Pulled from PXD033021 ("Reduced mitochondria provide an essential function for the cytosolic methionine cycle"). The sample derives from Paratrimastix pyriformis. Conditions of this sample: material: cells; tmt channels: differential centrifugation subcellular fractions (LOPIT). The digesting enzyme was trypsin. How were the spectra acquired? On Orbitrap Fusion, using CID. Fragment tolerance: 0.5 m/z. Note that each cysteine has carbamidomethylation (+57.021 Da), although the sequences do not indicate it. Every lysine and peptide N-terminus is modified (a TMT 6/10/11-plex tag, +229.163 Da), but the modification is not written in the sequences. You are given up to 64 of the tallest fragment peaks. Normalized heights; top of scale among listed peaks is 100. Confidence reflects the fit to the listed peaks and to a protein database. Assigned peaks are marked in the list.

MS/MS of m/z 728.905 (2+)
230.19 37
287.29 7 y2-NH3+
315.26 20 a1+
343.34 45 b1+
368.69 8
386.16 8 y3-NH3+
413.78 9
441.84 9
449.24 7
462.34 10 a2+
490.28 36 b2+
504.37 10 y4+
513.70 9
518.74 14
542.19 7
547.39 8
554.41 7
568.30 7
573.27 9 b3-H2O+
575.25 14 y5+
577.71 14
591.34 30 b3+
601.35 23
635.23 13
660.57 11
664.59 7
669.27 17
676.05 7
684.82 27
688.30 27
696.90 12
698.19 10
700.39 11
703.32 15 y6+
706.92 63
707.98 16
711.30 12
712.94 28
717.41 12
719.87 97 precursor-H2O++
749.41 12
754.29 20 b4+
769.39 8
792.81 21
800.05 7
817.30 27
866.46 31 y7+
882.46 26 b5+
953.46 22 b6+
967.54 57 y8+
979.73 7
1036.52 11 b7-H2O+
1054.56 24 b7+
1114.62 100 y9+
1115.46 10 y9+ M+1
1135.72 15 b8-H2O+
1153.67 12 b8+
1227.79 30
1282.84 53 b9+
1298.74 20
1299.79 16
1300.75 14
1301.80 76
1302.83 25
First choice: LFTYQATVER
Chance of being right: 0.99
Other contenders: none close
Mods: only the fixed ones | Monoisotopic mass: 1455.7925 Da | Bond coverage: 9 of 9 | From protein: Cathepsin L2 (PAPYR_2255, A0ABQ8URS4) | Protein positions: 439-448 | Organism: Paratrimastix pyriformis | Precursor neutral mass: 1455.795 Da